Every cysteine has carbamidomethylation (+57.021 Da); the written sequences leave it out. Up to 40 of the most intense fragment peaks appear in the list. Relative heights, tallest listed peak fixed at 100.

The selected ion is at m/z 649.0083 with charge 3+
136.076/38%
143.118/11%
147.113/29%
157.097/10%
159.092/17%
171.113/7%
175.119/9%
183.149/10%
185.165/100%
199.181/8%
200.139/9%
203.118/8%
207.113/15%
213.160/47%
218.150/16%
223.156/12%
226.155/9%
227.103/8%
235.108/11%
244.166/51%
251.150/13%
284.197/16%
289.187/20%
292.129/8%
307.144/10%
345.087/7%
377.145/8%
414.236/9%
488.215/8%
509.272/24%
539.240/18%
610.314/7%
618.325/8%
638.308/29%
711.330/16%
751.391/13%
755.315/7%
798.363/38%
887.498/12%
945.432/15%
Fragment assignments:
| m/z | ion |
|---|---|
| 136.076 | Y immonium |
| 143.118 | int. VA-CO |
| 147.113 | y1 |
| 171.113 | int. VA |
| 185.165 | a2 |
| 200.139 | y2-H2O |
| 207.113 | int. FS-CO |
| 213.160 | b2 |
| 218.150 | y2 |
| 235.108 | int. FS |
| 284.197 | b3 |
| 289.187 | y3 |
| 292.129 | int. GYA |
| 377.145 | int. DFN |
| 414.236 | int. AVKD |
| 509.272 | y5 |
| 711.330 | y7 |
| 798.363 | y8 |
| 887.498 | b8 |
| 945.432 | y9 |
Peptide: LVAVKDFNLFSSDGYAAK
Reliability: 99%
Modified residues: none
Molecular formula: C90H137N21O27
Bonds covered: 10 of 17
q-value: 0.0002
Observed mass: 1944.003 Da
Order not fixed by the main ion series: L1-V2, V4-N8, S12-D13, G14-Y15

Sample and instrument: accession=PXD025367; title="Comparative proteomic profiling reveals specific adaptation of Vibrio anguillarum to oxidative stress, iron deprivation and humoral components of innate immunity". Conditions of this sample: organism: Vibrio anguillarum. The proteins underwent trypsin digestion. Fragmentation: HCD; instrument: Q Exactive.